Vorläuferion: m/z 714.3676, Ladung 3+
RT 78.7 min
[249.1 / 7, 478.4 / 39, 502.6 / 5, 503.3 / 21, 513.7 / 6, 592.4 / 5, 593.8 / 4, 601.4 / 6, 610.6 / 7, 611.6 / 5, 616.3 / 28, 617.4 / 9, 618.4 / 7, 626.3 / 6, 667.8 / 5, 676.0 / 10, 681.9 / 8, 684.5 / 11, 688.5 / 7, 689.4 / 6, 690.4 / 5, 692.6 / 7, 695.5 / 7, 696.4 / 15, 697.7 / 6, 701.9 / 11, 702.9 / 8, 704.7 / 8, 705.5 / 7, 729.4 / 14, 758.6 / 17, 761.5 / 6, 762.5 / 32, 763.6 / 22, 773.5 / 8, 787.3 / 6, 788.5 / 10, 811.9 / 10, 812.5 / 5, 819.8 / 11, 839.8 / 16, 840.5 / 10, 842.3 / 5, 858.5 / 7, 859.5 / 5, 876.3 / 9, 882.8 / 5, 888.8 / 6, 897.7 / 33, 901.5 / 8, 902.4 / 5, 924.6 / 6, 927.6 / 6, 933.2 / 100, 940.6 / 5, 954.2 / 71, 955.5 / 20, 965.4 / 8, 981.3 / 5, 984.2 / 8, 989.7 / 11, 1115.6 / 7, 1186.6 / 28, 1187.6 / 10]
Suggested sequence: YALDYFKVDAPEILDNVR
Probability: 0.99
Formula: C99H149N23O30
Calculated monoisotopic mass: 2140.0841 Da
Error: -1.4 ppm
Explained intensity: 49%
Bond coverage: 14 of 17
Protein: inorganic diphosphatase (ppaC, Q18D73)
Protein's organism: Clostridioides difficile
Measured neutral mass: 2140.081 Da
Ions assigned:
[249.1 / 7 unassigned, 478.4 / 39 y8++, 502.6 / 5 unassigned, 503.3 / 21 y4, 513.7 / 6 unassigned, 592.4 / 5 unassigned, 593.8 / 4 b10++, 601.4 / 6 unassigned, 610.6 / 7 unassigned, 611.6 / 5 unassigned, 616.3 / 28 y5, 617.4 / 9 y5 isotope, 618.4 / 7 unassigned, 626.3 / 6 b5, 667.8 / 5 unassigned, 676.0 / 10 y12-H2O++, 681.9 / 8 unassigned, 684.5 / 11 unassigned, 688.5 / 7 unassigned, 689.4 / 6 unassigned, 690.4 / 5 unassigned, 692.6 / 7 unassigned, 695.5 / 7 unassigned, 696.4 / 15 unassigned, 697.7 / 6 unassigned, 701.9 / 11 unassigned, 702.9 / 8 unassigned, 704.7 / 8 unassigned, 705.5 / 7 unassigned, 729.4 / 14 y6, 758.6 / 17 y13++, 761.5 / 6 unassigned, 762.5 / 32 unassigned, 763.6 / 22 unassigned, 773.5 / 8 b6, 787.3 / 6 unassigned, 788.5 / 10 unassigned, 811.9 / 10 unassigned, 812.5 / 5 unassigned, 819.8 / 11 b14++, 839.8 / 16 y14++, 840.5 / 10 unassigned, 842.3 / 5 unassigned, 858.5 / 7 y7, 859.5 / 5 y7 isotope, 876.3 / 9 unassigned, 882.8 / 5 unassigned, 888.8 / 6 unassigned, 897.7 / 33 y15++, 901.5 / 8 b7, 902.4 / 5 b7 isotope, 924.6 / 6 unassigned, 927.6 / 6 unassigned, 933.2 / 100 unassigned, 940.6 / 5 unassigned, 954.2 / 71 y16++, 955.5 / 20 y8, 965.4 / 8 unassigned, 981.3 / 5 unassigned, 984.2 / 8 b17++, 989.7 / 11 y17++, 1115.6 / 7 b9, 1186.6 / 28 b10, 1187.6 / 10 b10 isotope]

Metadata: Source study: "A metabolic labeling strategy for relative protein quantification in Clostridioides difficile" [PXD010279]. Organism of origin: Clostridioides difficile 630. Sample conditions: strain: 630Δerm; material: cells; extract: cytosolic protein fraction; medium: brain heart infusion (BHI) complex medium; time: late exponential phase; internal standard: 15N-labelled cells grown on 15N-CDCM. Digestion was done with trypsin. Acquired on LTQ Orbitrap Velos with CID. The fragment scans are low resolution (about ±0.5 m/z).